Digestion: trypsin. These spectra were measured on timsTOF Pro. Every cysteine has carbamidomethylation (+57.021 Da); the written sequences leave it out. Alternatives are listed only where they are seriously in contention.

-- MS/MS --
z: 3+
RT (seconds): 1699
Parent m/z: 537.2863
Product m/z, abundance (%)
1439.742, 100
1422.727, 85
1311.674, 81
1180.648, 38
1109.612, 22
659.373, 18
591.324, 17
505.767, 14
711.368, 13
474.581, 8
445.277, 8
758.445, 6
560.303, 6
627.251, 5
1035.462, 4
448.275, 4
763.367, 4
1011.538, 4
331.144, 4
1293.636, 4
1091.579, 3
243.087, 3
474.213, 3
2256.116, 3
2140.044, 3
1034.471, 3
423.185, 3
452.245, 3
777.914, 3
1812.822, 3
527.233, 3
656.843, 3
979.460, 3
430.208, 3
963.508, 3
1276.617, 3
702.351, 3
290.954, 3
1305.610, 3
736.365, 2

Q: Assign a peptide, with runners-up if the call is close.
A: GIQMAVDHVVDGLQK, very high

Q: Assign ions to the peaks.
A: QMA internal at 331.144, b4 at 430.208, y4 at 445.277, y9(2+) at 505.767, y5 at 560.303, y6 at 659.373, y13-H2O(2+) at 711.368, y7 at 758.445, y10-H2O at 1091.579, y10 at 1109.612, y11 at 1180.648, y12 at 1311.674, y13-NH3 at 1422.727, y13 at 1439.742

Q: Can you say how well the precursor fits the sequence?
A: Error in ppm: +4.8 (calculated m/z 537.2837).

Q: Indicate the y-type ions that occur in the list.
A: y4, y5, y6, y7, y9, y10, y11, y12 and y13.

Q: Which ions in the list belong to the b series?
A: b4.